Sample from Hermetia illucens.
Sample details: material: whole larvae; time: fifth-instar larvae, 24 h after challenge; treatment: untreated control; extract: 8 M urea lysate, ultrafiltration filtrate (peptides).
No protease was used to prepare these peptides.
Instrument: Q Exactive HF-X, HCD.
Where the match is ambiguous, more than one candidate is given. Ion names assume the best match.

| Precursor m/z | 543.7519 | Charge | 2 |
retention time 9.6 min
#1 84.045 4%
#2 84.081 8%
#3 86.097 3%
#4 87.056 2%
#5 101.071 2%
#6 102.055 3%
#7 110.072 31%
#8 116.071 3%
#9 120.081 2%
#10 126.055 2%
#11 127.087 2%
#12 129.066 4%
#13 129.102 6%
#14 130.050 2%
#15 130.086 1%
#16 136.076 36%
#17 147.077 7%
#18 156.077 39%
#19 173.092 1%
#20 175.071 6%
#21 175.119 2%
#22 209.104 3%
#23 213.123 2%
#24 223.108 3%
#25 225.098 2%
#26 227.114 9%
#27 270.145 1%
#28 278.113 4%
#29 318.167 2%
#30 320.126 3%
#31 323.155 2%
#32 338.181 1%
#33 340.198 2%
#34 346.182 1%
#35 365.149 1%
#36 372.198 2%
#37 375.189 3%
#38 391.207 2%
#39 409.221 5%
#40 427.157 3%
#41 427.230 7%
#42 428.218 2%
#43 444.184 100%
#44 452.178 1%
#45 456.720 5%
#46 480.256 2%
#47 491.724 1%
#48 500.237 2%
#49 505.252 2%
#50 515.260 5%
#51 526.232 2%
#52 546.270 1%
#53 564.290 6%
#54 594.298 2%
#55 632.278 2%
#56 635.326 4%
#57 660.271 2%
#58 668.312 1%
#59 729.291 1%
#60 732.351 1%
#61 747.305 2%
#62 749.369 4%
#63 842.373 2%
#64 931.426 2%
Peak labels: imm(L/I) 86.097; imm(N) 87.056; imm(H) 110.072; imm(Y) 136.076; a2+ 147.077; y1+ 156.077; b2+ 175.071; y2-H2O+ 209.104; HS internal 225.098; y2+ 227.114; YN internal 278.113; y6++ 318.167; b3-H2O+ 320.126; HSI internal 338.181; y3+ 340.198; b7-H2O++ 365.149; y7++ 375.189; y4-H2O+ 409.221; y4+ 427.230; b4+ 452.178; y8++ 456.720; y9-NH3++ 491.724; y9++ 500.237; y5+ 564.290; a6+ 632.278; y6+ 635.326; b6+ 660.271; b7-H2O+ 729.291; b7+ 747.305; y7+ 749.369; b8-H2O+ 842.373; b9+ 931.426
Sequences that fit: {"SSYNAHSIAH": "99%"}
Modifications: none | Chemical formula: C46H67N15O16 | Calculated monoisotopic mass: 1085.4890 Da | Precursor error: +0.2 ppm | Explained intensity: 53% | Bonds covered: 9 of 9 | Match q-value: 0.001 | Measured neutral mass: 1085.489 Da | Order not shown by the fragments: none